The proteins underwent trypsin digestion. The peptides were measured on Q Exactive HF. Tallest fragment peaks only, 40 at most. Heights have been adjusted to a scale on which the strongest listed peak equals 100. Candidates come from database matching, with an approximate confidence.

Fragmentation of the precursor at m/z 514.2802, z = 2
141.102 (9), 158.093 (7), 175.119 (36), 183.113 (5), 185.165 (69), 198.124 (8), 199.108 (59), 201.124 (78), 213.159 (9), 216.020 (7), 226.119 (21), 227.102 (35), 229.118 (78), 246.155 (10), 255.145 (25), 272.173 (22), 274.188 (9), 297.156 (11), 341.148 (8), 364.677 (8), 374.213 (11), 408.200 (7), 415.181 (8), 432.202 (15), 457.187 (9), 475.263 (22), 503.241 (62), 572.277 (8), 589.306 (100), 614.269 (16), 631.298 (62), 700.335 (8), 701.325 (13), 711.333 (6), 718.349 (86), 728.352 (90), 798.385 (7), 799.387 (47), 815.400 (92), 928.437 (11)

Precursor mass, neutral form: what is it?
By the relation M = (m/z − 1.00728) × 2, M is 1026.546 Da.

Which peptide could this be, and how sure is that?
- VLPENTQAR (confident)

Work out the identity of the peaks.
175.119 [y1] | 246.155 [y2] | 374.213 [y3] | 475.263 [y4] | 589.306 [y5] | 718.349 [y6] | 815.400 [y7] | 408.200 [y7++] | 213.159 [b2] | 158.093 [y1-NH3] | 572.277 [y5-NH3] | 700.335 [y6-H2O] | 701.325 [y6-NH3] | 185.165 [a2] | 199.108 [PE-CO internal] | 227.102 [PE internal] | 341.148 [PEN internal]
Looks chimeric with: VEAPQAC[Carbamidomethyl]PR, charge 2, m/z 514.25; its peaks: 229.118 [b2] | 272.173 [y2] | 432.202 [y3] | 503.241 [y4] | 631.298 [y5] | 728.352 [y6] | 799.387 [y7]